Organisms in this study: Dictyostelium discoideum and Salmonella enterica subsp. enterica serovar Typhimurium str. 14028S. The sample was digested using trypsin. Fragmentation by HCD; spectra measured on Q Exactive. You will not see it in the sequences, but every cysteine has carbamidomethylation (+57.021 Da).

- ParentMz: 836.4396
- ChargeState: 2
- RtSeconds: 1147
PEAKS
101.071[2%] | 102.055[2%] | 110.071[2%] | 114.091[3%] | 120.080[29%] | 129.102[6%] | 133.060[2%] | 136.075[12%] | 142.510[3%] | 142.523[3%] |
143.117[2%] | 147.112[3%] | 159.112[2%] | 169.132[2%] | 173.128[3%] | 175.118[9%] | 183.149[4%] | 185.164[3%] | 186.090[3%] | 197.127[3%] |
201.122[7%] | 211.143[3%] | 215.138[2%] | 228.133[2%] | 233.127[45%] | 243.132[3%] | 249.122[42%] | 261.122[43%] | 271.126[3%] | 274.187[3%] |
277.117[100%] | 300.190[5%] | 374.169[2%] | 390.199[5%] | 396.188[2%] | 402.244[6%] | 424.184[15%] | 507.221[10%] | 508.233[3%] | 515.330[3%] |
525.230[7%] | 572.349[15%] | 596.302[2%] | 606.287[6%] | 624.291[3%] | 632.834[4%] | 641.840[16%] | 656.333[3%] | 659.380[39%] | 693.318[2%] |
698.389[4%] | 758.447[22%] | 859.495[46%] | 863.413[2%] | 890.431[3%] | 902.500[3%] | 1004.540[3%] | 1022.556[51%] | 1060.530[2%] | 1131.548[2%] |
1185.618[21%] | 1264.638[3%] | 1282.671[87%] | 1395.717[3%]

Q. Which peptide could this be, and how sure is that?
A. FEIPYYTVSGIQVR
How sure: 99%

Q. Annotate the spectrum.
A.
- 101.071: Q immonium
- 102.055: E immonium
- 120.080: F immonium
- 136.075: Y immonium
- 173.128: int. TV-CO
- 175.118: y1
- 183.149: int. IP-CO
- 201.122: int. TV
- 211.143: int. IP
- 215.138: int. EI-CO
- 228.133: int. QV
- 233.127: int. PY-CO
- 243.132: int. EI
- 249.122: a2
- 261.122: int. PY
- 274.187: y2
- 277.117: b2
- 390.199: b3
- 402.244: y3
- 424.184: int. PYY
- 515.330: y4
- 525.230: int. PYYT
- 572.349: y5
- 632.834: y11-H2O 2+
- 641.840: y11 2+
- 659.380: y6
- 758.447: y7
- 859.495: y8
- 1004.540: y9-H2O
- 1022.556: y9
- 1185.618: y10
- 1282.671: y11